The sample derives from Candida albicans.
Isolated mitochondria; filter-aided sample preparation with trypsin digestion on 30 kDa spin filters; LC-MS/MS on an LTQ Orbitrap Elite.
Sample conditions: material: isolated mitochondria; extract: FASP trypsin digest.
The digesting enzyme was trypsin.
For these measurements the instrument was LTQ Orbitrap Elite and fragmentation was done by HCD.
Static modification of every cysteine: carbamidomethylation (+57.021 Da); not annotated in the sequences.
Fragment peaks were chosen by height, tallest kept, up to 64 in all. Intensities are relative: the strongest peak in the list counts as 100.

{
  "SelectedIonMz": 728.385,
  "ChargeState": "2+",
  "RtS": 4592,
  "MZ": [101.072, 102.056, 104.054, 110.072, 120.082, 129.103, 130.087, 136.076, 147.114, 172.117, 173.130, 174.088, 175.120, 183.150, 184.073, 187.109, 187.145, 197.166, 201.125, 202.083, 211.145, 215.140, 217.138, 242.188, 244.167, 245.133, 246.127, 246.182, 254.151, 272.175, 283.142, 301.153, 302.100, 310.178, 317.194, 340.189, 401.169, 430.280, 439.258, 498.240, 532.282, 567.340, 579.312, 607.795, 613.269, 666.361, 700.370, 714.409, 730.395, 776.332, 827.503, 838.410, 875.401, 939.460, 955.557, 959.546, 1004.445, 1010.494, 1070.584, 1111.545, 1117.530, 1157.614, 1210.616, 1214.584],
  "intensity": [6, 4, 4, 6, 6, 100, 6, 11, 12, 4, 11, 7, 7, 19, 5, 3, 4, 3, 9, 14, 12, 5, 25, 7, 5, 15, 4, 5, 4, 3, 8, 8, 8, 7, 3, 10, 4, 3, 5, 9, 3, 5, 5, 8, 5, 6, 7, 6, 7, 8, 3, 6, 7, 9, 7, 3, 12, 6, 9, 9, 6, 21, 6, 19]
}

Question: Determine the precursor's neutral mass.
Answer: 1454.755 Da; that is (m/z − 1.00728) times 2.

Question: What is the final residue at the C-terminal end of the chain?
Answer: Residue: lysine (K).

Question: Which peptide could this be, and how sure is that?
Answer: LKPLEVYDGMYK
How sure: 0.99

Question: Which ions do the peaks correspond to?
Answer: {"imm(E)": 102.06, "imm(M)": 104.05, "y1-H2O": 129.10, "y1-NH3": 130.09, "imm(Y)": 136.08, "y1": 147.11, "b2": 242.19, "y2": 310.18, "internal PLE": 340.19, "internal PLEV": 439.26, "y4": 498.24, "y10^2": 607.80, "y5": 613.27, "y6": 776.33, "y7": 875.40, "y8": 1004.45, "y9": 1117.53, "y10": 1214.58}

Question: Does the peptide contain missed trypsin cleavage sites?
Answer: Count: 0.

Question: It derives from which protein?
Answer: Large ribosomal subunit protein uL23m (MRP20, A0A1D8PCJ1), residues 239 to 250.

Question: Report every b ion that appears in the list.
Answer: b2.